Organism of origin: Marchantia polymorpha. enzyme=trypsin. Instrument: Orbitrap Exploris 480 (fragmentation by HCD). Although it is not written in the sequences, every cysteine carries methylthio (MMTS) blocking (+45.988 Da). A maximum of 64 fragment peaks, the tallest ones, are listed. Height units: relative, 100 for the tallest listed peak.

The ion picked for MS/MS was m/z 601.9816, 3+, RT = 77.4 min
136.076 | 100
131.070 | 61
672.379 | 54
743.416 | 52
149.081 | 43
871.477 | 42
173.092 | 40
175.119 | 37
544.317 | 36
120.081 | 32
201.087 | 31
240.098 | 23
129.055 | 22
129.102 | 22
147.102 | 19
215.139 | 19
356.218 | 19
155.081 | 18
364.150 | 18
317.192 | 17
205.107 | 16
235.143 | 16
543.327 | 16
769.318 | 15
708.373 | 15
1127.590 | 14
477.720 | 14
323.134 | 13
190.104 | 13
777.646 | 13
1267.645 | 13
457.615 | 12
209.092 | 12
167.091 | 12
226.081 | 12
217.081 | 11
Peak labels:
mz,ion
136.08,imm Y
173.09,a2
175.12,y1
201.09,b2
215.14,TL internal
317.19,y3
364.15,b3
544.32,y5
672.38,y6
743.42,y7
871.48,y8
1127.59,y10
Proposed sequence: AEYVTLQQQAQNLAAR (confidence 99%)
Formula: C77H126N24O26 | Monoisotopic mass: 1802.9275 Da | Intensity explained: 50% | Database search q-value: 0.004 | Order not shown by the fragments: A1-E2, V4-L6, N12-L13